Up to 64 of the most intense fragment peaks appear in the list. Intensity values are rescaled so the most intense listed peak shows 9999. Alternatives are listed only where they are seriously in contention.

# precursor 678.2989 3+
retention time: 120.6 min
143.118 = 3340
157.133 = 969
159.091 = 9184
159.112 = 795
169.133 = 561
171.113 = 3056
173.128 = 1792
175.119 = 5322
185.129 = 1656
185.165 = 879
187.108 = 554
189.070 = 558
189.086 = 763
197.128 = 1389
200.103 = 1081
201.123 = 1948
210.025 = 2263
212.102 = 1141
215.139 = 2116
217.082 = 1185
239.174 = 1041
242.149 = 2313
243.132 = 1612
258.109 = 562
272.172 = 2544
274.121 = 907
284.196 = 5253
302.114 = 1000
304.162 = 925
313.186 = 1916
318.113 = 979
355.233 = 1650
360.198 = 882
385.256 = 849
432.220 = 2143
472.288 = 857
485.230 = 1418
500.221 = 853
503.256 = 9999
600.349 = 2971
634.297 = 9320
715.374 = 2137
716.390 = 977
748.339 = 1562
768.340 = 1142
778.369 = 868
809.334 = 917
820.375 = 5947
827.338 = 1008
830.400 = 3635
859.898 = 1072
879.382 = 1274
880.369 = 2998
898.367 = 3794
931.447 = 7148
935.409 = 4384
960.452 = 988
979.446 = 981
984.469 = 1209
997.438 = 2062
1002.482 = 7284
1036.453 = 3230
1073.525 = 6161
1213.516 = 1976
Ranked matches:
  MGEVHDGTAVTDWMAQER, high, 99%
Modified residues: none | Chemical formula: C84H129N25O30S2 | Theoretical neutral mass: 2031.8779 Da | Precursor mass error: -1.5 ppm | Matched intensity: 52% | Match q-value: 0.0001
Matched peaks: 503.256: y(4), 634.297: y(5), 159.091: immonium W, 820.375: y(6), 175.119: y(1), 935.409: y(7), 898.367: b(9), 143.118: int AV-CO, 1036.453: y(8), 171.113: int AV, 880.369: b(9)-H2O, 432.220: y(3), 997.438: b(10), 1213.516: b(12), 201.123: int VT, 173.128: int VT-CO, 217.082: int TD, 200.103: int AQ, 827.338: b(8), 302.114: int DW, 318.113: b(3), 304.162: y(2), 809.334: b(8)-H2O, 274.121: int DW-CO, 189.086: int TD-CO, 258.109: int QE, 189.070: b(2)

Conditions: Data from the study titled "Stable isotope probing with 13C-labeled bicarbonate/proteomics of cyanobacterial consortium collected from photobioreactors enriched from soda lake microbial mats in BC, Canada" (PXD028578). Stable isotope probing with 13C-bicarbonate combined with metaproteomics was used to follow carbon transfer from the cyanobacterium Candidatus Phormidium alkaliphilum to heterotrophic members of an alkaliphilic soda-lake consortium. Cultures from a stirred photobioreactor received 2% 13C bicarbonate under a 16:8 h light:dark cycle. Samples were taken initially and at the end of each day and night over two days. Digestion protease: trypsin. Spectra were acquired by HCD fragmentation; the instrument was Q Exactive.